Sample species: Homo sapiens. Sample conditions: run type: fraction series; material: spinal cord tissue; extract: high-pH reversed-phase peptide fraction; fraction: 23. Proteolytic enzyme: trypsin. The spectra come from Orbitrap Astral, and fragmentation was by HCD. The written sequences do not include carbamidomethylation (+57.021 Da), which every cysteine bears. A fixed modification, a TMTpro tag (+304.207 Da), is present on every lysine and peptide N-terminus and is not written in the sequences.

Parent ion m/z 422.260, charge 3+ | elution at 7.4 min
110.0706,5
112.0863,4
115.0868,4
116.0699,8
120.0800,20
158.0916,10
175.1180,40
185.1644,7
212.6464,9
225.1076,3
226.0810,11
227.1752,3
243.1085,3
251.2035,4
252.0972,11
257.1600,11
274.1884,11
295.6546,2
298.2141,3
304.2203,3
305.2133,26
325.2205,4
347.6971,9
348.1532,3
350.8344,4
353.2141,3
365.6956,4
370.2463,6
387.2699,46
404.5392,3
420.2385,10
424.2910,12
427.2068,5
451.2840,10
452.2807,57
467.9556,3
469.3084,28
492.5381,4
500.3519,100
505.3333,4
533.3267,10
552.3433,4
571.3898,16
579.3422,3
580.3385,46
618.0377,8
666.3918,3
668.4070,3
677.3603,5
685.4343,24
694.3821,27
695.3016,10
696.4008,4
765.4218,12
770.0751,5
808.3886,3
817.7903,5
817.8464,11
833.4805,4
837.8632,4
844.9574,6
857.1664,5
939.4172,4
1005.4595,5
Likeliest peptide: FQNALLVR
Probability: 70%
Runners-up: FQNALIVR (30%)
Measured neutral mass: 1263.758 Da
Ions assigned, taking the likeliest candidate:
112.0863 imm. R-NH3
120.0800 imm. F
158.0916 y1-NH3
175.1180 y1
227.1752 LL internal
243.1085 QN internal
257.1600 y2-NH3
274.1884 y2
305.2133 whole tag
370.2463 y3-NH3
387.2699 y3
452.2807 b1
500.3519 y4
552.3433 a2
571.3898 y5
580.3385 b2
666.3918 a3
668.4070 y6-NH3
677.3603 b3-NH3
685.4343 y6
694.3821 b3
765.4218 b4